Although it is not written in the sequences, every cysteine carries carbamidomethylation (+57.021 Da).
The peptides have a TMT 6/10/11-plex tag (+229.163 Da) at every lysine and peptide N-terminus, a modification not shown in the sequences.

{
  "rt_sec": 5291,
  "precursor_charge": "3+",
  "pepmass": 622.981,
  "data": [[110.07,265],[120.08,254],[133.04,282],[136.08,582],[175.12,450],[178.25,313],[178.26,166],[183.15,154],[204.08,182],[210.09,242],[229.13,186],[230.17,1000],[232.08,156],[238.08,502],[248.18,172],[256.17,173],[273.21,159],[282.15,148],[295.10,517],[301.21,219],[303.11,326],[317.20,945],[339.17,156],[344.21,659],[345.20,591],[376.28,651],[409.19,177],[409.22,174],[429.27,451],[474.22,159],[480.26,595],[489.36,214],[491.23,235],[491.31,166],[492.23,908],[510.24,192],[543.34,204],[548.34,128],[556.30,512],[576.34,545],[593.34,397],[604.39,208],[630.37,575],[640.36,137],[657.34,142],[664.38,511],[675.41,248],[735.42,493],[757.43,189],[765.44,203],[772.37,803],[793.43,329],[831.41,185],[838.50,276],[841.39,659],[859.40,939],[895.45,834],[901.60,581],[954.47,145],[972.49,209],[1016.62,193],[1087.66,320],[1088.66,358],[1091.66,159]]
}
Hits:
* NPDTDSICAAIAYAR - 99%
Mods: only the fixed ones | Theoretical neutral mass: 1865.9145 Da | Backbone bonds with an ion: 12 of 14 | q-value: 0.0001 | Protein match: inorganic diphosphatase (Dhaf_1515, B8FP42) | Residues: 12-26 | Species: Desulfitobacterium hafniense | Neutral mass: 1865.921 Da | Stretches of unproven order: P2-D3, Y13-A14
Fragment matches: 230.17 -> cleaved tag; 859.40 -> b6; 895.45 -> y8; 772.37 -> b5; 344.21 -> b1; 841.39 -> b6-18; 480.26 -> y4; 136.08 -> imm(Y); 556.30 -> b3; 664.38 -> y6; 735.42 -> y7; 175.12 -> y1; 593.34 -> y5; 303.11 -> int. CAA; 133.04 -> imm(C(cam)); 972.49 -> b7; 229.13 -> y2-17; 831.41 -> a6; 409.22 -> y3; 256.17 -> int. AAI; 954.47 -> b7-18; 657.34 -> b4

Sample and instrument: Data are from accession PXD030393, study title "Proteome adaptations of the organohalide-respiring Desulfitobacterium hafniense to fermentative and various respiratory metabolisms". Sample source (organism): Desulfitobacterium hafniense DCB-2. Recorded for this sample: strain: DCB-2; material: cells; extract: OFF-Gel peptide fraction; fraction: 01. Digested with trypsin. Spectra from Orbitrap Fusion Lumos, fragmentation method HCD.